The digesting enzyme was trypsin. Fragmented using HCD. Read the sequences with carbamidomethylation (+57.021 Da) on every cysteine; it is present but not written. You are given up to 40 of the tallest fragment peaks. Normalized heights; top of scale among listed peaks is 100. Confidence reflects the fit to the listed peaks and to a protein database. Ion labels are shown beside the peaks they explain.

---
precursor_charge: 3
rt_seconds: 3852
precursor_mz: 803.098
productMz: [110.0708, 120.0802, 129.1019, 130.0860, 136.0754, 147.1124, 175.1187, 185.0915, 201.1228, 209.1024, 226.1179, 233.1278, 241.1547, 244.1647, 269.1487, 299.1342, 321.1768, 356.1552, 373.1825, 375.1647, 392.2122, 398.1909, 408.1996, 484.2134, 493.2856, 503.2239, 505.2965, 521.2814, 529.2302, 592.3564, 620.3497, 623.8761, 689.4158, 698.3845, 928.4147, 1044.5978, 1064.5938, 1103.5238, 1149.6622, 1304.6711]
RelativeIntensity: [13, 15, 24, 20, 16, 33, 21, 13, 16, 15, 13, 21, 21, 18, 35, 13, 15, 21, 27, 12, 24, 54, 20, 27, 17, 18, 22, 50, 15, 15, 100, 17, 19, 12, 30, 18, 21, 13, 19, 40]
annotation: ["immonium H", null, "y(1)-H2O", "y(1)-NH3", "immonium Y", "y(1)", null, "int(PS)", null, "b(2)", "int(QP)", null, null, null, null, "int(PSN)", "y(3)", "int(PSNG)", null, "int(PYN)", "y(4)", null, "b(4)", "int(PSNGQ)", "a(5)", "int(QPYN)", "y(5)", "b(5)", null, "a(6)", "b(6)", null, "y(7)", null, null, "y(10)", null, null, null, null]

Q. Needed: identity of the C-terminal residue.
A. Lysine (K).

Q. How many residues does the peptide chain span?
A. It contains 23 residues.

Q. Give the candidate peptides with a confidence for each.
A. HAAQLVPSNGQPYNQLAILASSK - secure

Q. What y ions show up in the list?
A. y1, y3, y4, y5, y7 and y10.

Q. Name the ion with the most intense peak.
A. The peak at m/z 620.3497 is b(6): the first 6 residues (HAAQLV), charge 1+.